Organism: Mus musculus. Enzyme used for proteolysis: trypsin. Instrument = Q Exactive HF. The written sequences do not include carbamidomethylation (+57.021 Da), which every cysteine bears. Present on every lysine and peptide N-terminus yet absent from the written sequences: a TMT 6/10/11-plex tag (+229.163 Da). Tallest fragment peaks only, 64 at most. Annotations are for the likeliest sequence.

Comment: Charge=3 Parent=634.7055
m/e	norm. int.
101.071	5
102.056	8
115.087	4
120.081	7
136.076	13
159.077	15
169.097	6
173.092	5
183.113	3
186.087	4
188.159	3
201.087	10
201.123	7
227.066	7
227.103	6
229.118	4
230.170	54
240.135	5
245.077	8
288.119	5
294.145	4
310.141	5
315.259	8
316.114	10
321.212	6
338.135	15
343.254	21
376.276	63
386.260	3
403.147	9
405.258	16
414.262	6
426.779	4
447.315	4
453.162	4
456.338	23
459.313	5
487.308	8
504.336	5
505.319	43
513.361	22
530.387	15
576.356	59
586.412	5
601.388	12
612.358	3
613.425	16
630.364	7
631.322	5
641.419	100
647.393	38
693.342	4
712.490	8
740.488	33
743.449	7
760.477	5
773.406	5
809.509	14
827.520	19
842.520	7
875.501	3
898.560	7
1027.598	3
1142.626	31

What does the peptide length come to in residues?
Residues: 14.

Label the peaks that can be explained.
{"y1+ +K": 376.276, "y2+ +E": 505.319, "y3+ +A": 576.356, "y4+ +A": 647.393, "y5+ +L": 760.477, "y6+ +D": 875.501, "b1+ +L": 343.254, "b2+ +L": 456.338, "b3+ +G": 513.361, "b4+ +Q": 641.419, "b5+ +V": 740.488, "b6+ +S": 827.520, "b7+ +A": 898.560, "b8+ +E": 1027.598, "b9+ +D": 1142.626, "y2-H2O+": 487.308, "y4-NH3+": 630.364, "y5-NH3+": 743.449, "b6-H2O+": 809.509, "a1+": 315.259, "a4+": 613.425, "a5+": 712.490, "internal-SA": 159.077, "internal-AE-CO": 173.092, "internal-GQ": 186.087, "internal-AE": 201.087, "internal-DL-CO": 201.123, "internal-ED-H2O": 227.066, "internal-DL": 229.118, "internal-ED": 245.077, "internal-SAE": 288.119, "internal-AED": 316.114, "internal-SAED": 403.147, "imm. Q": 101.071, "imm. E": 102.056, "whole tag": 230.170}

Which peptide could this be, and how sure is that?
LLGQVSAEDLAAEK (secure, 99%)

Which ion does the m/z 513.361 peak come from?
mz=513.361; ion=b3+; description=the first 3 residues (LLG), charge 1+

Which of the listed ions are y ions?
y1, y2, y3, y4, y5 and y6.